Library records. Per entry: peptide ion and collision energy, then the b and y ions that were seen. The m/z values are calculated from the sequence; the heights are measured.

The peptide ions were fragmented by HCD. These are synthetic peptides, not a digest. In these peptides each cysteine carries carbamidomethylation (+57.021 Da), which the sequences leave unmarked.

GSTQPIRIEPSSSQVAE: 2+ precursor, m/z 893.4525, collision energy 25
145.061 : 2 = b2+
148.060 : 8 = y1+
219.098 : 15 = y2+
246.108 : 1 = b3+
318.166 : 12 = y3+
374.167 : 9 = b4+
446.225 : 7 = y4+
471.220 : 1 = b5+
491.769 : 1 = b9++
533.257 : 3 = y5+
540.296 : 2 = b10++
583.812 : 1 = b11++
584.304 : 5 = b6+
620.289 : 2 = y6+
627.328 : 7 = b12++
670.844 : 9 = b13++
706.873 : 4 = y13++
734.873 : 69 = b14++
740.405 : 7 = b7+
770.902 : 8 = y14++
784.407 : 100 = b15++
804.373 : 44 = y8+
819.926 : 43 = b16++
853.489 : 14 = b8+
933.416 : 4 = y9+
982.532 : 94 = b9+
1046.500 : 1 = y10+
1079.584 : 3 = b10+
1166.616 : 10 = b11+
1202.601 : 6 = y11+
1253.648 : 10 = b12+
1340.680 : 9 = b13+
1412.738 : 17 = y13+
1468.739 : 17 = b14+
1567.807 : 5 = b15+

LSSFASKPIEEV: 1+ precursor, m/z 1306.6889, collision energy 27
506.261 : 44 = b5+
586.308 : 55 = y5+
593.293 : 38 = b6+
714.403 : 37 = y6+
721.388 : 100 = b7+
801.435 : 29 = y7+
818.441 : 9 = b8+
872.472 : 10 = y8+
931.525 : 31 = b9+
1060.567 : 27 = b10+
1189.610 : 35 = b11+

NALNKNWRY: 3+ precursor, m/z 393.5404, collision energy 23
182.081 : 2 = y1+
186.087 : 13 = b2+
262.634 : 2 = y3++
299.171 : 3 = b3+
319.656 : 2 = y4++
338.182 : 6 = y2+
383.703 : 10 = y5++
440.725 : 73 = y6++
497.267 : 100 = y7++
524.262 : 17 = y3+
532.785 : 55 = y8++
541.309 : 1 = b5+
638.305 : 13 = y4+
766.399 : 5 = y5+
880.442 : 1 = y6+

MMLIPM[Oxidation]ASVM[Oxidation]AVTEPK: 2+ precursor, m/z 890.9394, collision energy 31
147.113 : 2 = y1+
244.166 : 16 = y2+
263.088 : 91 = b2+
376.172 : 100 = b3+
474.256 : 6 = y4+
489.252 : 2 = y9++
489.256 : 2 = b4+
646.815 : 88 = y12++
703.357 : 2 = y13++
791.397 : 5 = y7+
977.497 : 6 = y9+
1048.534 : 12 = y10+
1195.570 : 5 = y11+
1292.622 : 63 = y12+

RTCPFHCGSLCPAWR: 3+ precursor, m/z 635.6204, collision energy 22
175.119 : 22 = y1+
345.163 : 8 = y5++
400.187 : 91 = b6++
418.187 : 18 = b3+
480.202 : 100 = b7++
508.713 : 38 = b8++
529.288 : 85 = y4+
552.229 : 37 = b9++
553.747 : 49 = y9++
608.771 : 47 = b10++
622.277 : 48 = y10++
662.308 : 59 = b5+
688.786 : 63 = b11++
689.319 : 88 = y5+
744.337 : 12 = y12++
772.831 : 12 = b13++
799.367 : 60 = b6+
802.403 : 28 = y6+
824.352 : 9 = y13++
889.435 : 31 = y7+
946.456 : 79 = y8+
1106.487 : 59 = y9+